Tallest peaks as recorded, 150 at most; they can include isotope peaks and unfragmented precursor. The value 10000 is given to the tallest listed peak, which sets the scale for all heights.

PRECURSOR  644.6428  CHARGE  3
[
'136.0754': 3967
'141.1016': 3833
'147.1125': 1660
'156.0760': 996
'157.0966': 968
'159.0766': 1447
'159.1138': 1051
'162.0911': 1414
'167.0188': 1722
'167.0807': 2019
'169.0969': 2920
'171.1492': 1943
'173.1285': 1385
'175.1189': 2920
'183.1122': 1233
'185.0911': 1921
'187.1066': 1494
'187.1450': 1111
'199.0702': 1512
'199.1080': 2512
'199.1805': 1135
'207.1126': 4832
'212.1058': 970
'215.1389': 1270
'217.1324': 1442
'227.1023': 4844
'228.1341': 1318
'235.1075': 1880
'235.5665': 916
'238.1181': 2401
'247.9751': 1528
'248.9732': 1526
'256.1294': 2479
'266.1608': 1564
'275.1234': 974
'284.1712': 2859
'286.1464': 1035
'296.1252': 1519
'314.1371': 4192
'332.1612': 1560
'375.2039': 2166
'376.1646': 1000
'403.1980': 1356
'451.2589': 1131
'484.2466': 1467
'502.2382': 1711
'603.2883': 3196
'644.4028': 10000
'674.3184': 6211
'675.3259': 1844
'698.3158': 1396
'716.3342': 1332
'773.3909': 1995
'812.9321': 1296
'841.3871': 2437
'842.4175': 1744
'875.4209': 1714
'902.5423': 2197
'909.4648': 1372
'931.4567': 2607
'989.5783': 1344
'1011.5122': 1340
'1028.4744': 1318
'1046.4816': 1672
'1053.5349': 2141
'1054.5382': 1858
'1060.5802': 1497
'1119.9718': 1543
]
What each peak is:
y5	674.3184
a2	141.1016
y4	603.2883
b2	169.0969
y2	284.1712
y8	931.4567
b3	256.1294
b3-18	238.1181
a4	375.2039
y6	773.3909
y5 isotope	675.3259
y3	502.2382
y9	1046.4816
y1	147.1125
y2-18	266.1608
internal PSF	332.1612
b7-18	698.3158
b4	403.1980
b7	716.3342
a3	228.1341
y9-18	1028.4744
Putative peptide: APSFPESVADGTVATW(diox)HK (fairly high)
Modifications: dioxidation on W16
Backbone bonds with an ion: 12 of 17
Measured neutral mass: 1930.907 Da
Residues the ladder does not order: A1-P2, P5-S7, V8-A9, G11-T12

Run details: Proteolysis was carried out with trypsin. The mass spectrometer used was Q Exactive, with HCD as the fragmentation method.